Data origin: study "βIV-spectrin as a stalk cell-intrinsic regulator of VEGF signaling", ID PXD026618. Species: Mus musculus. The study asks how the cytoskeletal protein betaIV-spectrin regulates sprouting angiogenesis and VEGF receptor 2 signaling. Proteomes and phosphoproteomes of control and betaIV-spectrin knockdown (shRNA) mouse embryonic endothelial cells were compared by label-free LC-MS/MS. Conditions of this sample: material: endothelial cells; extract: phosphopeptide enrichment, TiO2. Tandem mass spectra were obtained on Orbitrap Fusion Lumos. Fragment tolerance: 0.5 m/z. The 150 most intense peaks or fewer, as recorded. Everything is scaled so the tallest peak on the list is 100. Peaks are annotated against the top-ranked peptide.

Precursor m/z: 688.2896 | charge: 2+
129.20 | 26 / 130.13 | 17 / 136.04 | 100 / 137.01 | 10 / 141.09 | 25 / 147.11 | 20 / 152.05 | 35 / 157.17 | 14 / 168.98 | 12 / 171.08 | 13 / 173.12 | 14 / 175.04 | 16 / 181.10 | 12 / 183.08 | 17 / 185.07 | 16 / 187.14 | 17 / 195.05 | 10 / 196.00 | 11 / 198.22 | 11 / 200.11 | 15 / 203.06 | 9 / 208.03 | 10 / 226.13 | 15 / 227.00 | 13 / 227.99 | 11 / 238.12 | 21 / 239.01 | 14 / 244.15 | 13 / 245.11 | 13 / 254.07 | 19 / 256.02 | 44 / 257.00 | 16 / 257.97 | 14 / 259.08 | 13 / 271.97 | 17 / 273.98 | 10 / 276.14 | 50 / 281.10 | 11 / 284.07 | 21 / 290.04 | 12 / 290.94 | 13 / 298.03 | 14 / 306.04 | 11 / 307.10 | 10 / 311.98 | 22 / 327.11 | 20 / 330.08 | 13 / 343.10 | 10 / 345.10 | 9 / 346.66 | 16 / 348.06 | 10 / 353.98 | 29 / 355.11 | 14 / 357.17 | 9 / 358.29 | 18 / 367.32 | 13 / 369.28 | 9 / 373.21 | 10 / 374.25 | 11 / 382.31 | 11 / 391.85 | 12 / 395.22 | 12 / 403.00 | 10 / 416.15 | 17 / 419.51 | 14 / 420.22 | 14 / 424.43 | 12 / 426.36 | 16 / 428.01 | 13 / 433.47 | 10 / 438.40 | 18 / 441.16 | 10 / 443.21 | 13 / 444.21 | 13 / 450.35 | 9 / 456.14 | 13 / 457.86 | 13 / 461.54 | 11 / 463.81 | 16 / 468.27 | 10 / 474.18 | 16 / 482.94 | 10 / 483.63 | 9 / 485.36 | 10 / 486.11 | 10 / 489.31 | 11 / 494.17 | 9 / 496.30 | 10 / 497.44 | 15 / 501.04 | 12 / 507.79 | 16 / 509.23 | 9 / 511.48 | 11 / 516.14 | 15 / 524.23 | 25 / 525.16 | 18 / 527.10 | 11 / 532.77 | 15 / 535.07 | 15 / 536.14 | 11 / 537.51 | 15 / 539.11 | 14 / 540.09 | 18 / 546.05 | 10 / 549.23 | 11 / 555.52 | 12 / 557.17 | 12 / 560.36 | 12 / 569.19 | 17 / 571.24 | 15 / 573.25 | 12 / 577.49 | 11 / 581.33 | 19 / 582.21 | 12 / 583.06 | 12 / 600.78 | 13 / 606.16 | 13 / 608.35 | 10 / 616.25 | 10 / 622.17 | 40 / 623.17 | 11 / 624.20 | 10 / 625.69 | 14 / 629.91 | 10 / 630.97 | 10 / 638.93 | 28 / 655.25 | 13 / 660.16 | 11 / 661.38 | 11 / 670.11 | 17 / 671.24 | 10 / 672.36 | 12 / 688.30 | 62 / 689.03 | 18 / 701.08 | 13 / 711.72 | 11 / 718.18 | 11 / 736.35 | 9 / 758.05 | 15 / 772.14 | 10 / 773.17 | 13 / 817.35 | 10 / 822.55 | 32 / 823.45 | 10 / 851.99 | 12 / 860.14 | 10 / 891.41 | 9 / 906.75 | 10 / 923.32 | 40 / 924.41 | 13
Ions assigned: y1 +R 175.04, y2 +T 276.14, y6 622.17, y8 +SL 822.55, y9 +T 923.32, b2 +S(+79.97)A 239.01, b3 +D 353.98, b3-H3PO4 256.02, b5-H3PO4 456.14, y8 isotope 823.45, y9 isotope 924.41
Potential peptides: {"S(+79.97)ADVTSLSGSDTR": "near certain, 99%"}
PTMs: phosphorylation on S1; Formula: C50H87N16O27P; Cleavages seen: 7 of 12; Residues whose order the peaks leave open: S1-A2, S6-L7, S8-D11